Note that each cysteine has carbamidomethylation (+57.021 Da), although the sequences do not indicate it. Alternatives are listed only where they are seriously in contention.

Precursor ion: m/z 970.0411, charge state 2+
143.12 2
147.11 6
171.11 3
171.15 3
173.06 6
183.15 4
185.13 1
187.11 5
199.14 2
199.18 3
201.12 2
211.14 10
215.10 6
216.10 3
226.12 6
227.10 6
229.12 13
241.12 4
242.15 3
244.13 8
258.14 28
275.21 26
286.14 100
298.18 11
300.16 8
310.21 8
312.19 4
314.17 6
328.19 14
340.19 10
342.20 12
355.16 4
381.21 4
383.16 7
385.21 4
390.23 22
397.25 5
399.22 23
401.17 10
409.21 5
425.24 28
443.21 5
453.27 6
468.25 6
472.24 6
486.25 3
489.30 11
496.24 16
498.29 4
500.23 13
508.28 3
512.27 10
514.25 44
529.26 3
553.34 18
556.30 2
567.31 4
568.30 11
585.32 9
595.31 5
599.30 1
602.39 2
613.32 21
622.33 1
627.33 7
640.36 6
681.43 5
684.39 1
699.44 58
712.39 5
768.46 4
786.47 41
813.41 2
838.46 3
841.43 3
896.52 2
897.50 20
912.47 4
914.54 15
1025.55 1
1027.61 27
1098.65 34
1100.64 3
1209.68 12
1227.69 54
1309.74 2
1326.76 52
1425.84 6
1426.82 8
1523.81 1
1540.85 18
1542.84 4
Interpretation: DGLLDVVEALQSPLVDKK [secure]
Elemental formula: C86H147N21O29 | Share of listed intensity explained: 84% | Cleavages seen: 16 of 17 | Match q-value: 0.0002 | Source protein: Acyl-coenzyme A thioesterase 2, mitochondrial (Acot2, Q9QYR9) | Position in protein: 328-345 | Species: Mus musculus
What each peak is:
143.12	int GL-CO
147.11	y1+
171.11	int GL
171.15	int VV-CO
173.06	b2+
183.15	int PL-CO
185.13	int AL
187.11	int DV-CO
199.14	int VV
201.12	int LD-CO
211.14	int PL
215.10	int DV
216.10	int QS
229.12	int LD
242.15	int LQ
244.13	int DK
258.14	a3+
275.21	y2+
286.14	b3+
298.18	int SPL
300.16	int VEA
310.21	int PLV
314.17	int DVV
328.19	int LDV
342.20	int LLD
381.21	b4-H2O+
390.23	y3+
397.25	int SPLV
399.22	b4+
425.24	int PLVD
443.21	int DVVE
486.25	a5+
489.30	y4+
496.24	b5-H2O+
514.25	b5+
553.34	int PLVDK
585.32	a6+
595.31	b6-H2O+
602.39	y5+
613.32	b6+
681.43	y6-H2O+
684.39	a7+
699.44	y6+
712.39	b7+
768.46	y7-H2O+
786.47	y7+
841.43	b8+
896.52	y8-H2O+
897.50	y8-NH3+
912.47	b9+
914.54	y8+
1025.55	b10+
1027.61	y9+
1098.65	y10+
1209.68	y11-H2O+
1227.69	y11+
1309.74	y12-NH3+
1326.76	y12+
1425.84	y13+
1540.85	y14+

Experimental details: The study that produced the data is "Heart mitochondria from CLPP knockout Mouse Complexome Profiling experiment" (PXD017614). organism=Mus musculus. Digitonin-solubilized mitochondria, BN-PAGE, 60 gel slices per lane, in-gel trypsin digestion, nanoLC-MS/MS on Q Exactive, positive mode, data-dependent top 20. Sample conditions: material: heart mitochondria; extract: digitonin, BN-PAGE gel slices. For digestion, trypsin was used. The spectra were recorded on Q Exactive. Note that fragments of known charge are reported as if singly charged.